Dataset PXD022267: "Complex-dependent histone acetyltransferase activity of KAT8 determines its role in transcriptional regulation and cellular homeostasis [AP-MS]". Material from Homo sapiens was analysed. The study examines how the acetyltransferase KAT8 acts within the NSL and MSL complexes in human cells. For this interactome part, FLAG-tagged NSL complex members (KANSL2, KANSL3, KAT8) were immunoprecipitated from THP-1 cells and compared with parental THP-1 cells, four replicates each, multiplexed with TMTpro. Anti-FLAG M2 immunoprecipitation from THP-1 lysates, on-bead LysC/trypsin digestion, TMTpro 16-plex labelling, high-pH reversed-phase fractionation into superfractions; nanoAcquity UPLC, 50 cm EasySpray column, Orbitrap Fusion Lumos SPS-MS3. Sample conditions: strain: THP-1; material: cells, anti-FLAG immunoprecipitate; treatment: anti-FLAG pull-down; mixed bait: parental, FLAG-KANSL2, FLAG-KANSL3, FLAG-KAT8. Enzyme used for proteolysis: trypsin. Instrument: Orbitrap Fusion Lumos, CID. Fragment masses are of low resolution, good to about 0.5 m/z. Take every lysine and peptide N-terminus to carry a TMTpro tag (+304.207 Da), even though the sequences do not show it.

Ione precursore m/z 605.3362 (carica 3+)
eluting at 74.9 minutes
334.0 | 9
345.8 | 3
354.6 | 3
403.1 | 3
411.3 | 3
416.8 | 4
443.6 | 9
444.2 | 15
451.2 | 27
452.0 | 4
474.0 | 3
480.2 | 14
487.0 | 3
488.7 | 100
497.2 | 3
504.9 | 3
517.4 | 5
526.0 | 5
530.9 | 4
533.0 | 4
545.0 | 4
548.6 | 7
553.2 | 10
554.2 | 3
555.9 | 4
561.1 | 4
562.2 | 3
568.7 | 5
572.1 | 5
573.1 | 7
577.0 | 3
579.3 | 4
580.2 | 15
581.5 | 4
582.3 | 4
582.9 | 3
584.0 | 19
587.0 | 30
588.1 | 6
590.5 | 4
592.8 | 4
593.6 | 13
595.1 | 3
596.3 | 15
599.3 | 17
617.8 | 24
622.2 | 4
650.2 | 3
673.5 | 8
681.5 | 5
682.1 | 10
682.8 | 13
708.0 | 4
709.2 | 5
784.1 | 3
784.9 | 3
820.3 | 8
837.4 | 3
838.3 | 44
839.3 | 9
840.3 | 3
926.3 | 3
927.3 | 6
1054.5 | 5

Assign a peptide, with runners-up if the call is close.
  FGISEPGNQEK, probability 0.99

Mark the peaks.
451.2 y1, 452.0 y1 isotope, 480.2 y6-NH3^2+ or y6-H2O^2+, 488.7 y6^2+, 553.2 y7^2+, 580.2 y2, 599.3 precursor-H2O^3+, 617.8 b9^2+, 622.2 b3, 682.8 b10^2+, 709.2 b4, 838.3 b5, 839.3 b5 isotope

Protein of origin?
RANBP2-like and GRIP domain-containing protein 1 (RGPD1, P0DJD0), residues 909 to 919; the same sequence is also encoded elsewhere (other genes: 6).

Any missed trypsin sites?
It has none.

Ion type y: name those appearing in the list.
y1, y2, y6 and y7.